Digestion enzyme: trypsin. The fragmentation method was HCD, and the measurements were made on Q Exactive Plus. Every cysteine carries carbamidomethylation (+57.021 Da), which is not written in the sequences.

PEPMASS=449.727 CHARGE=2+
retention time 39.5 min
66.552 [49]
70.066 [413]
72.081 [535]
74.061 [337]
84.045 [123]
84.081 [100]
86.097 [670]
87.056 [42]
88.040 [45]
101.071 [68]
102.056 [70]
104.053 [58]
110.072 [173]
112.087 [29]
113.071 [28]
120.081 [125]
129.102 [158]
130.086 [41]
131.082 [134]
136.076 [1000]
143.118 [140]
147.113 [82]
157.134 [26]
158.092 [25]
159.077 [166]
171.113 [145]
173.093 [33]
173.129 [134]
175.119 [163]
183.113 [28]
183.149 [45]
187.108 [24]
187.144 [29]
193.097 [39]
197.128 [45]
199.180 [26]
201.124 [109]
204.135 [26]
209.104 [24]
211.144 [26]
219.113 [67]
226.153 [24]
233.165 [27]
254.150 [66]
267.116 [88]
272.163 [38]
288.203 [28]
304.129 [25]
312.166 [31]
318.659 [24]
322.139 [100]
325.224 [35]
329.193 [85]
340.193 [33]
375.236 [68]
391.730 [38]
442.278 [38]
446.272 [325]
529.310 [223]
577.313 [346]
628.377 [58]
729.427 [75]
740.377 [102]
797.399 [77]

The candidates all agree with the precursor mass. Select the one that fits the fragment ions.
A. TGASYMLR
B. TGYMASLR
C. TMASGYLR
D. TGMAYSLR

Which one? B, TGYMASLR. In terms of matched b and y ions, the counts are 5 for A, 9 for B, 4 for C and 6 for D.

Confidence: firm
Interpreted peaks:
136.076: immonium Y
86.097: immonium L/I
577.313: y5+
74.061: a1+
446.272: y4+
159.077: b2+
175.119: y1+
131.082: a2+
173.129: internal SL-CO
201.124: internal SL
740.377: y6+
322.139: b3+
797.399: y7+
375.236: y3+
254.150: internal ASL-H2O
104.053: immonium M
272.163: internal ASL
112.087: immonium R-NH3
288.203: y2+
183.113: internal SL-H2O
304.129: b3-H2O+
158.092: y1-NH3+